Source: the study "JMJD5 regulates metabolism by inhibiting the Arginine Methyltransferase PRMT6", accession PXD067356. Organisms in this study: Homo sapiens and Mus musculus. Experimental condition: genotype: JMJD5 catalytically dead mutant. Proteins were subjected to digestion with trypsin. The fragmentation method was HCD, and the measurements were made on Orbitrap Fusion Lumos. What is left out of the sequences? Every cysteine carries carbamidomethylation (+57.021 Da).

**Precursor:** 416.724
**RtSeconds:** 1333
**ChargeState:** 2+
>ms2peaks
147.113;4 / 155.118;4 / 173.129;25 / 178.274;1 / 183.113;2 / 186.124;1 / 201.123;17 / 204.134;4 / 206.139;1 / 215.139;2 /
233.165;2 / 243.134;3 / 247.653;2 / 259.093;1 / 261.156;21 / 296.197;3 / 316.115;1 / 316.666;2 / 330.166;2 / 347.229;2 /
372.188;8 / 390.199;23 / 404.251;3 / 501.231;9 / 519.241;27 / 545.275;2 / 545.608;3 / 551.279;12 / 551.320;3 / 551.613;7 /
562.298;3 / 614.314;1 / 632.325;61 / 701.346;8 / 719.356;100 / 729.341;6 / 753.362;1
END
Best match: LSLEEGGK
P(correct): 99%
Formula: C35H61N9O14
Calculated mass: 831.4338 Da
Backbone bonds with an ion: 7 of 7
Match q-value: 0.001
Measured neutral mass: 831.433 Da
Order taken from the database: none
Labelled peaks:
y1	147.113
y2	204.134
y3	261.156
y4	390.199
y5	519.241
y6	632.325
y6^2+	316.666
y7	719.356
b2	201.123
y2-18	186.124
y4-18	372.188
y5-18	501.231
y6-18	614.314
y7-18	701.346
b2-18	183.113
b3-18	296.197
a2	173.129
internal LE-28	215.139
internal LE	243.134
internal EE	259.093
internal EEG	316.115
internal SLE	330.166